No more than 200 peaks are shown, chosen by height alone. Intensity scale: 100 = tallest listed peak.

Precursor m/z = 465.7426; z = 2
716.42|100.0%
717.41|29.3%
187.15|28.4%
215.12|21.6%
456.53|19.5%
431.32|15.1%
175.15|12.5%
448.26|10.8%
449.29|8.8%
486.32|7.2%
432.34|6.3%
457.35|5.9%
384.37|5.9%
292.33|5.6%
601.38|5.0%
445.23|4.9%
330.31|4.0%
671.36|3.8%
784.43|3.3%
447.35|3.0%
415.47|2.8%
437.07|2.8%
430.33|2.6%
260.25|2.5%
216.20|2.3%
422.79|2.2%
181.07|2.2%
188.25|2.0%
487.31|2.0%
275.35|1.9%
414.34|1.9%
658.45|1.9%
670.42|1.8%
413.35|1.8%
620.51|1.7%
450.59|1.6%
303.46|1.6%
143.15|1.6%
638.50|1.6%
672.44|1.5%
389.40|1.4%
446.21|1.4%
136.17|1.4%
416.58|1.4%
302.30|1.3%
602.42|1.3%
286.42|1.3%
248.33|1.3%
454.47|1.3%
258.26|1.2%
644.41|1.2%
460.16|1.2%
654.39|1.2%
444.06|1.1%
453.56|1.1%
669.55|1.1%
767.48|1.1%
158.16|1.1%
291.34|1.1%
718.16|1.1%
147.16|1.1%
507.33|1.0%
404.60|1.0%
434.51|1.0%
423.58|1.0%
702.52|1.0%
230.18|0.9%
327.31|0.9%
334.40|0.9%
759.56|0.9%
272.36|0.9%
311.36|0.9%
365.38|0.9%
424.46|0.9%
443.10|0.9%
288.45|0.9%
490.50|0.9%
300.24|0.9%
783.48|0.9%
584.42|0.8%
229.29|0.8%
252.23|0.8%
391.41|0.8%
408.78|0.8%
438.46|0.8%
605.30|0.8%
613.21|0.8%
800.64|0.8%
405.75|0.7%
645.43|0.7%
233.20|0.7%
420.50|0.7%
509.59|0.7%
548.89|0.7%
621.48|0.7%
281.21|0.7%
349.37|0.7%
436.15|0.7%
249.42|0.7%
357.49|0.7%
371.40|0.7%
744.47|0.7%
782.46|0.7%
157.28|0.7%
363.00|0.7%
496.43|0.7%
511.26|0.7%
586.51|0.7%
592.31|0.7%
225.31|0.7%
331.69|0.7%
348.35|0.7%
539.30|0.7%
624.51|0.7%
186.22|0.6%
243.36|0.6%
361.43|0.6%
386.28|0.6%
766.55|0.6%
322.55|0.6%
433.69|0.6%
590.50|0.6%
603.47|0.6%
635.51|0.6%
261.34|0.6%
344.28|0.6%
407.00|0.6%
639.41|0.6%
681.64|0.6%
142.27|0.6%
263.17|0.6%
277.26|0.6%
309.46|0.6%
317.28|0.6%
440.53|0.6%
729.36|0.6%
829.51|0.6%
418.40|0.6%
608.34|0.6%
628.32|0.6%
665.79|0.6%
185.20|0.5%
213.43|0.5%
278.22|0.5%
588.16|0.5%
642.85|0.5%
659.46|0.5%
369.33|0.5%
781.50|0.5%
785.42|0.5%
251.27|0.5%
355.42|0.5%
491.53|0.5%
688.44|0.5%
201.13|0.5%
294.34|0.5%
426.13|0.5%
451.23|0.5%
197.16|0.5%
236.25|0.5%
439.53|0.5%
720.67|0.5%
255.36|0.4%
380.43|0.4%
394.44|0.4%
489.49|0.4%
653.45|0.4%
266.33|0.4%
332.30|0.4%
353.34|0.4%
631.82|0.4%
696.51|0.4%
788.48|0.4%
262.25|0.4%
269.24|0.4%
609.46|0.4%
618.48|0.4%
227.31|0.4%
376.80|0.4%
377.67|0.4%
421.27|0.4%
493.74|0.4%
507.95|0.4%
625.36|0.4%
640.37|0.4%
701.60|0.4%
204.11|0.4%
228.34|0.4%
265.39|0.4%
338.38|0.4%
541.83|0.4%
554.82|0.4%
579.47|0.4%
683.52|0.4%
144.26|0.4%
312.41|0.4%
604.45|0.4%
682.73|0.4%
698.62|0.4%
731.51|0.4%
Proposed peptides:
1. TLDDPEIK (confidence 99%)
Mods: none
Molecular formula: C40H67N9O16
Error: +0.1 ppm
Share of listed intensity explained: 53%
Backbone bonds with an ion: 6 of 7
Measured neutral mass: 929.471 Da
Annotation: 187.15: a2; 215.12: b2; 260.25: y2; 330.31: b3; 415.47: y7++; 445.23: b4; 446.21: b4 isotope; 456.53: p-H2O++; 486.32: y4; 487.31: y4 isotope; 601.38: y5; 602.42: y5 isotope; 671.36: b6; 672.44: b6 isotope; 716.42: y6; 717.41: y6 isotope; 784.43: b7; 785.42: b7 isotope

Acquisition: Species in the dataset: Bathymodiolus thermophilus and Bathymodiolus azoricus. The enzyme used for digestion was trypsin. MS2 resolution: low (0.5 m/z tolerance).